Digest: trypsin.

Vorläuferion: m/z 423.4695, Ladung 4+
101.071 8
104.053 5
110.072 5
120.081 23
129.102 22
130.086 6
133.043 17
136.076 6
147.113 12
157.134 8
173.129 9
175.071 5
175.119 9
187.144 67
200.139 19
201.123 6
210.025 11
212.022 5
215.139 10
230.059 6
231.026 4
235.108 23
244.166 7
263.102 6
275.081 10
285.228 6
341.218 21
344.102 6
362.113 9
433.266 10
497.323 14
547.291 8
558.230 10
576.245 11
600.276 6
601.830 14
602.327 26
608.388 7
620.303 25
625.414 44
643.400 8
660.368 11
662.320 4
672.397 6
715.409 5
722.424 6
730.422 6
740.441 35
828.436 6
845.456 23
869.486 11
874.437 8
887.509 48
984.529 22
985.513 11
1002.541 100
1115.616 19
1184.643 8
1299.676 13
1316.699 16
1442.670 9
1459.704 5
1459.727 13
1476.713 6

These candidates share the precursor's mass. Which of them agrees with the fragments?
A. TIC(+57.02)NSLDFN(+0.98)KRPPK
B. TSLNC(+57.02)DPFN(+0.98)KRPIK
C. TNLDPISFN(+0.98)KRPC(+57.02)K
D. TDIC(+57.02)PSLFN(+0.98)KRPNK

A fits best. Matched b and y ions by option: 14 for A, 3 for B, 1 for C and 1 for D.

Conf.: 99%
Peak annotations: y1 147.113, y2 244.166, y3 341.218, y4 497.323, y5 625.414, y6 740.441, y7 887.509, y8 1002.541, y9 1115.616, y10++ 601.830, y11 1316.699, y12 1476.713, b2 215.139, b5 576.245, y1-H2O 129.102, y1-NH3 130.086, y5-NH3 608.388, y8-H2O 984.529, y8-NH3 985.513, y10-H2O 1184.643, y11-NH3 1299.676, y12-NH3 1459.704, b5-H2O 558.230, a2 187.144, internal SL-CO 173.129, internal SL 201.123, internal DF-CO 235.108, internal DF 263.102, internal C(+57.02)N 275.081, internal C(+57.02)NS-H2O 344.102, internal C(+57.02)NS 362.113, Imm-F 120.081, Imm-C(cam) 133.043